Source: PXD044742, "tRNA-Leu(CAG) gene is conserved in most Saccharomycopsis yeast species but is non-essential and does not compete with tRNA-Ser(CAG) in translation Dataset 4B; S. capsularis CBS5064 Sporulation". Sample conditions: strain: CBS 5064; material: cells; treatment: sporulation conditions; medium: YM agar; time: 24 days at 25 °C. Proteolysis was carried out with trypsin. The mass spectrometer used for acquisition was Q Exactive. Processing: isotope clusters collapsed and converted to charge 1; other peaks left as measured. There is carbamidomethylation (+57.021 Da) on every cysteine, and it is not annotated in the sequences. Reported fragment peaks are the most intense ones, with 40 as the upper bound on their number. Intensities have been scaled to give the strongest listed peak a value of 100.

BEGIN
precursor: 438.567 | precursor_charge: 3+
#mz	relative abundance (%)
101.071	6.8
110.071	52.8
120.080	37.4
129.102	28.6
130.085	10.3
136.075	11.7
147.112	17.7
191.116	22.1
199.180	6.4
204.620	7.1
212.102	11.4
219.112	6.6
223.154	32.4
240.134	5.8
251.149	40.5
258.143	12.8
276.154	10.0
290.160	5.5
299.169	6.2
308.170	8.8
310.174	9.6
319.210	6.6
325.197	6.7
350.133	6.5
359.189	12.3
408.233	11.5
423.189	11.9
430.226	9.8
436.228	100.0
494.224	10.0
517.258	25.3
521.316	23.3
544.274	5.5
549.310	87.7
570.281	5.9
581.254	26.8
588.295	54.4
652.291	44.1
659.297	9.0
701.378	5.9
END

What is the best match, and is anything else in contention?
{"HIGQLLASAM[Oxidation]EK": 0.99}

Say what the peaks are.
{"imm Q": 101.071, "imm H": 110.071, "y1-H2O": 129.102, "y1-NH3": 130.085, "y1": 147.112, "a2": 223.154, "b2": 251.149, "y2-H2O": 258.143, "y2": 276.154, "b3-H2O": 290.160, "internal IGQ": 299.169, "b3": 308.170, "y3-CH4SO": 359.189, "a4": 408.233, "y3": 423.189, "y4-CH4SO": 430.226, "b4": 436.228, "y4": 494.224, "y5-CH4SO": 517.258, "a5": 521.316, "b5": 549.310, "y5": 581.254, "y6-CH4SO": 588.295, "y6": 652.291, "y7-CH4SO": 701.378}

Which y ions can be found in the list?
y1, y2, y3, y4, y5 and y6.

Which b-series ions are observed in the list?
b2, b3, b4 and b5.